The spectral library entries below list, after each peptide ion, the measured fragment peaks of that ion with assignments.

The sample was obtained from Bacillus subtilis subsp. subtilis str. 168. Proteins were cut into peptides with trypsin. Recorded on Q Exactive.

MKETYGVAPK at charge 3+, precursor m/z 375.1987
101.108(46) = K immonium
104.053(233) = M immonium
110.072(74)
116.071(42)
119.049(56)
120.081(37)
122.516(23)
129.102(999) = y1-H2O+
130.086(314) = y1-NH3+
136.076(807) = Y immonium
141.102(101) = internal AP-CO
143.118(133)
147.113(655) = y1+
157.098(78) = internal GV
157.132(25)
166.086(256)
167.080(50)
169.097(121) = internal AP
173.129(44)
175.119(105)
183.113(78)
185.165(32)
186.125(26)
195.075(26)
201.124(66)
202.084(26)
204.135(35)
210.699(209)
213.089(36)
213.158(23)
226.155(217) = y2-H2O+
228.134(36) = internal GVA
230.078(91)
240.133(33) = internal KE-H2O
244.166(978) = y2+
247.111(93)
258.144(53) = internal KE
287.006(63)
289.004(72)
290.644(39)
291.165(176)
315.203(395) = y3+
355.209(47)
356.213(76)
357.069(44)
359.065(69)
359.193(35) = internal KET
361.158(33)
368.612(27)
387.190(34)
404.253(75)
414.270(106) = y4+
420.209(30)
471.293(295) = y5+
494.257(28)
503.320(96)
562.003(23)
650.352(74)
878.795(29)
Assignment confidence: secure

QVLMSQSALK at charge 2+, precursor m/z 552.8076
100.617(52)
104.053(102) = M immonium
112.087(69)
116.071(103)
120.081(304)
125.061(55)
125.107(66)
129.102(161) = y1-H2O+
130.087(59) = y1-NH3+
133.292(58)
137.751(55)
142.123(173)
147.113(285) = y1+
152.107(108)
155.118(292)
158.092(76)
169.134(147)
175.119(999)
182.129(333)
183.113(402)
185.165(632)
187.144(300)
192.069(323)
197.129(63)
200.139(456) = a2+
203.121(327)
210.124(144) = b2-H2O+
213.161(397)
215.139(193)
217.137(91)
221.128(67)
224.042(206)
228.134(151) = b2+
231.116(230)
249.125(131)
260.196(77) = y2+
269.124(139) = internal QSA-H2O
287.136(203) = internal QSA
312.156(54)
323.206(66) = b3-H2O+
324.193(99) = b3-NH3+
330.131(55)
360.156(83)
388.183(104)
418.262(73) = y4+
446.231(59)
508.256(145)
534.266(294)
535.252(326)
561.307(308)
632.344(109)
633.358(352) = y6+
661.295(84)
663.344(79)
670.534(65)
708.649(59)
764.398(231) = y7+
774.387(114) = b7+
775.403(129)
827.464(101)
877.481(179) = y8+
878.473(92)
890.430(203)
891.452(257)
Assignment confidence: secure

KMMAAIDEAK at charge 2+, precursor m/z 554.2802
101.108(43) = a1+
104.016(35)
110.072(62)
116.929(30)
129.102(999) = y1-H2O+
130.086(105) = y1-NH3+
136.076(73)
147.113(170) = y1+
166.982(34)
175.119(33)
176.122(33)
183.150(38)
192.069(270)
211.147(32)
212.090(180)
218.150(174) = y2+
224.041(97)
243.116(73) = b2-NH3+
274.122(41) = internal MAA
329.182(92) = y3-H2O+
370.273(31)
406.160(33)
462.218(52) = b4+
604.265(37)
646.340(97) = b6+
717.387(76)
848.415(202) = y8+
979.447(145) = y9+
Assignment confidence: secure

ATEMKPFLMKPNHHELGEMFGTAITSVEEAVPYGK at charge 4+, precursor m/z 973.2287
120.081(83) = F immonium
129.103(160) = y1-H2O+
136.076(23) = Y immonium
145.098(25) = a2+
147.113(30) = y1+
159.113(23)
173.093(44) = b2+
173.129(85)
201.123(52)
204.135(161) = y2+
215.140(31) = internal IT
233.128(51)
259.094(24) = internal EE
260.143(56) = internal MK
284.124(74) = b3-H2O+
288.135(28)
302.135(125) = b3+
316.152(26) = internal SVE
318.146(33) = internal PYG
330.131(26) = internal EEA
336.157(23)
367.199(68) = y3+
433.176(33) = b4+
446.241(32) = y4-H2O+
464.251(999) = y4+
563.320(101) = y5+
634.356(38) = y6+
763.404(70) = y7+
843.076(53) = b22+++
852.403(30)
866.757(66) = b23+++
892.447(173) = y8+
905.439(31)
953.462(24)
991.513(63) = y9+
1078.545(122) = y10+
1086.509(29)
1112.525(38)
1152.577(43)
1179.593(127) = y11+
1213.565(26) = b21++
1291.116(25) = b23-NH3++
1292.652(33)
1293.667(35)
1948.906(23)
2091.020(195) = b18+
2222.066(193) = b19+
2239.106(36)
2353.220(66)
2369.113(66)
2369.135(73) = b20+
2417.215(79)
2426.150(233) = b21+
2482.173(116)
2509.186(666) = b22-H2O+
2528.184(158)
2552.229(81)
2579.229(247)
2581.208(159) = b23-NH3+
2598.225(253) = b23+
2711.306(190) = b24+
2794.349(89) = b25-H2O+
2812.349(45) = b25+
2863.366(71)
Assignment confidence: secure